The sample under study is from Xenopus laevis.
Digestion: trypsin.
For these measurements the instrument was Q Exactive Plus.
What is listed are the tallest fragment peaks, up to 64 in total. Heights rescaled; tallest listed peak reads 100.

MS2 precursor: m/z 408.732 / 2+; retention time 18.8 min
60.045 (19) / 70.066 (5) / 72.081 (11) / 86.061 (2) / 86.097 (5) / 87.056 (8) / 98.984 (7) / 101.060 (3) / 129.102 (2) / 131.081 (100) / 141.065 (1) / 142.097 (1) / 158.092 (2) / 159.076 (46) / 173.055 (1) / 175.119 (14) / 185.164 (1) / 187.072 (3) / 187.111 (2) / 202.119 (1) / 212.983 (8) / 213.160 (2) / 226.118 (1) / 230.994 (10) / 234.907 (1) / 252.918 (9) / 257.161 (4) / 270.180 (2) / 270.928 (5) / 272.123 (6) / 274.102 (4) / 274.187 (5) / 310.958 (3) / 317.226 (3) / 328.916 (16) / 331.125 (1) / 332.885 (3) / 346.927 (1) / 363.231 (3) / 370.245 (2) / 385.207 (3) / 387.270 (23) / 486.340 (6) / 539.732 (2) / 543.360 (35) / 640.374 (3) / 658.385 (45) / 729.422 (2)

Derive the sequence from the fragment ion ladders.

With a charge of 2+, the precursor at m/z 408.732 amounts to 815.449 Da as a neutral molecule.

y series | from C-terminus | start H2O + H+ (19.018):
y1 175.119: +156.101 = R
y2 274.187: +99.068 = V
y3 387.270: +113.083 = L/I
y4 486.340: +99.070 = V
y5 543.360: +57.020 = G
y6 658.385: +115.025 = D
y7 729.422: +71.037 = A
Remainder from the last y ion to MH+: 87.03 = S

b series (read from the N-terminus; start 1.007, a proton):
b2 159.076: +158.069 = a gap that fits A + S, or G + T (order open)
b3 274.102: +115.026 = D
b4 331.125: +57.023 = G

The peptide in the match is SADGVLVR, at 815.450 Da by calculation. Telling L from I takes more than these masses.

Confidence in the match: 99%
Matched peaks:
175.119 y1
274.187 y2
387.270 y3
486.340 y4
543.360 y5
658.385 y6
729.422 y7
159.076 b2
274.102 b3
331.125 b4
158.092 y1-NH3
257.161 y2-NH3
370.245 y3-NH3
640.374 y6-H2O
141.065 b2-H2O
60.045 a1
131.081 a2
173.055 internal DG
185.164 internal VL-CO
187.072 internal AD
213.160 internal VL
270.180 internal GVL
272.123 internal DGV
385.207 internal DGVL
72.081 V immonium
86.097 L/I immonium